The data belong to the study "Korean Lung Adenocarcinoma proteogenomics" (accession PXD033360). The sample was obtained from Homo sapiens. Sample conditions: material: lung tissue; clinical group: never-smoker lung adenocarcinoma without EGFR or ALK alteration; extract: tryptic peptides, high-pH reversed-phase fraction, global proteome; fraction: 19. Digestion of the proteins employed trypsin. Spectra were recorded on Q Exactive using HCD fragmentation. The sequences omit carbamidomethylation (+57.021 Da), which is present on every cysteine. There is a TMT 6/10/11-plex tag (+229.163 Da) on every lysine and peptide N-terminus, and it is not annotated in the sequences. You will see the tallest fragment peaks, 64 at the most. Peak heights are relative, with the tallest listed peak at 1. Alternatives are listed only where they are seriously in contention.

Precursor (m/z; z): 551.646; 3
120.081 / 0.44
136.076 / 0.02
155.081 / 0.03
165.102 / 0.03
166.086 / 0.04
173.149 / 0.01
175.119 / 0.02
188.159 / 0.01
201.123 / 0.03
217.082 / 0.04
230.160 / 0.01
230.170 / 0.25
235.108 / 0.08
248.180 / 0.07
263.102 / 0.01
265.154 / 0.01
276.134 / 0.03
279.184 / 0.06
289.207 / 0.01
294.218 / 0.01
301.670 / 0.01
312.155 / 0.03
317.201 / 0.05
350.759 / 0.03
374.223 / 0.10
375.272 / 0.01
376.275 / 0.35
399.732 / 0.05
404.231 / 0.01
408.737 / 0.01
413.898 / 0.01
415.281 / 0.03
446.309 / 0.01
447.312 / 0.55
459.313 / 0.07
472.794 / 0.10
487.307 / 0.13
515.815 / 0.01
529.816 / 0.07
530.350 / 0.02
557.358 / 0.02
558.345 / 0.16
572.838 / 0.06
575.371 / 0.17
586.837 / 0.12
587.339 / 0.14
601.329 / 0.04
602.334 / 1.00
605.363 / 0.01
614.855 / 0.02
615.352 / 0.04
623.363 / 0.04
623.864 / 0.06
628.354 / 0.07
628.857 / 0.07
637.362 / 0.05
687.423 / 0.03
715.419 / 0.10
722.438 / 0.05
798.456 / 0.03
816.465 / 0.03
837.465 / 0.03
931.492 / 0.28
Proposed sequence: SGIDITDFQAK
Estimated confidence: 99%
Chemical formula: C68[13C]8H123N15[15N]2O23; Monoisotopic mass: 1651.9187 Da; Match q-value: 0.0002; Neutral mass: 1651.916 Da
Ions assigned: 602.334 b4 | 447.312 y2 | 120.081 imm F | 376.275 y1 | 931.492 b7 | 230.170 cleaved tag | 575.371 y3 | 558.345 y3-NH3 | 487.307 b3 | 715.419 b5 | 374.223 b2 | 235.108 int(DF-CO) | 459.313 a3 | 722.438 y4 | 317.201 b1 | 217.082 int(TD) | 816.465 b6 | 276.134 int(FQ) | 798.456 b6-H2O | 837.465 y5 | 687.423 a5 | 557.358 y3-H2O | 289.207 a1 | 263.102 int(DF)